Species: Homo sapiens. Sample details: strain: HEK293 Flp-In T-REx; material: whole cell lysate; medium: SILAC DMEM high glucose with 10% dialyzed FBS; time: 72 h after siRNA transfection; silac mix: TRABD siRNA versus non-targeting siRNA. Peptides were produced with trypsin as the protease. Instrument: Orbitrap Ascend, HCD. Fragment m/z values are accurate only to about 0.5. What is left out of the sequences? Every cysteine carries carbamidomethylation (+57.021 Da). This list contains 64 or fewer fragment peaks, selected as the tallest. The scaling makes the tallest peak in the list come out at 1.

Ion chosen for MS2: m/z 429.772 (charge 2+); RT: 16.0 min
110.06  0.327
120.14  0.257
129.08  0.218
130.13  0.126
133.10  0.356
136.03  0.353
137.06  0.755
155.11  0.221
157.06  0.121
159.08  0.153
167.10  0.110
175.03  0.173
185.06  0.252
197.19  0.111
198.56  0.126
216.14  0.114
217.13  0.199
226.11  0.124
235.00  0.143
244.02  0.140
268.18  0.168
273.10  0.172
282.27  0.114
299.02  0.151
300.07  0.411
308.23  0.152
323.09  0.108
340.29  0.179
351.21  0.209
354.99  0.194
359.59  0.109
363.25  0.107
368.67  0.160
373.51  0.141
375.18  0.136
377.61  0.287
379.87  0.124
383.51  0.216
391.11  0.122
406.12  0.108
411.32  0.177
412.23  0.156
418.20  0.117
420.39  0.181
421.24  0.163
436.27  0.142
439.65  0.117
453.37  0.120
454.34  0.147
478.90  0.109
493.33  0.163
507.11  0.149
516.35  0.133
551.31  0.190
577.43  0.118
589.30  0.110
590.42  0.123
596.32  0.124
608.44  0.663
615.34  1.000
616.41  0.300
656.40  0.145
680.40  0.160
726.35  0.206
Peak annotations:
- y_1-H2O, 137.06
- y_1, 155.11
- y_2, 268.18
- b_3, 308.23
- y_4-H2O, 436.27
- y_4, 454.34
- y_5, 551.31
- y_6, 608.44
Likeliest peptide: NK(+8.01)GPVSIK(+8.01)
Posterior probability: 99%
Monoisotopic mass: 857.5306 Da | Intensity explained: 19% | Cleavages seen: 5 of 7 | Species: Homo sapiens | Residues the ladder does not order: N1-K2, V5-S6